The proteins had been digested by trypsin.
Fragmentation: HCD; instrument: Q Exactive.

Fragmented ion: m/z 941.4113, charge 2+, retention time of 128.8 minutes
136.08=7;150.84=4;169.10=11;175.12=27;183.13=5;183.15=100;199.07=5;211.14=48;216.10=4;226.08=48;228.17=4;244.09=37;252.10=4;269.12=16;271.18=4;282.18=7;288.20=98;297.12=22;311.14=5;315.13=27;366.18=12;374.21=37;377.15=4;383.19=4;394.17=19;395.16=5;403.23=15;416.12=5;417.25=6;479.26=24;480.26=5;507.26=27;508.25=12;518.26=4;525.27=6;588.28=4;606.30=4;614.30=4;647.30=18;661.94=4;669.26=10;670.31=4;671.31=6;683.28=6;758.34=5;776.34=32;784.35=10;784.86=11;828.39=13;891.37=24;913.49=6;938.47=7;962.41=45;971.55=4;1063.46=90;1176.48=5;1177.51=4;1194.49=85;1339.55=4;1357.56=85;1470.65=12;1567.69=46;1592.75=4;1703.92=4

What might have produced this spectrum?
ENAPIYMTADEEDDLR 0.99

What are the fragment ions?
m/z 183.15: int PI-CO
m/z 288.20: y2
m/z 1063.46: y9
m/z 1194.49: y10
m/z 1357.56: y11
m/z 226.08: b2-H2O
m/z 211.14: int PI
m/z 1567.69: y13
m/z 962.41: y8
m/z 374.21: int PIY
m/z 244.09: b2
m/z 776.34: y6
m/z 315.13: b3
m/z 175.12: y1
m/z 507.26: b5-H2O
m/z 891.37: y7
m/z 297.12: b3-H2O
m/z 394.17: b4-H2O
m/z 647.30: y5
m/z 403.23: y3
m/z 1470.65: y12
m/z 784.86: y13²⁺ iso1
m/z 169.10: int AP
m/z 784.35: y13²⁺
m/z 282.18: int API
m/z 136.08: immonium Y
m/z 671.31: b6-NH3
m/z 525.27: b5
m/z 395.16: b4-NH3
m/z 1176.48: y10-H2O
m/z 758.34: y6-H2O
m/z 271.18: y2-NH3
m/z 606.30: int PIYMT
m/z 216.10: a2
m/z 518.26: y4
m/z 670.31: b6-H2O
m/z 1339.55: y11-H2O

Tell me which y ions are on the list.
y1, y2, y3, y4, y5, y6, y7, y8, y9, y10, y11, y12 and y13.

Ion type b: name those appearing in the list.
b2, b3 and b5.

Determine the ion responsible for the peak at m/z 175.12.
m/z 175.12 is assigned as y1, that is, the last residue (R), charge 1+.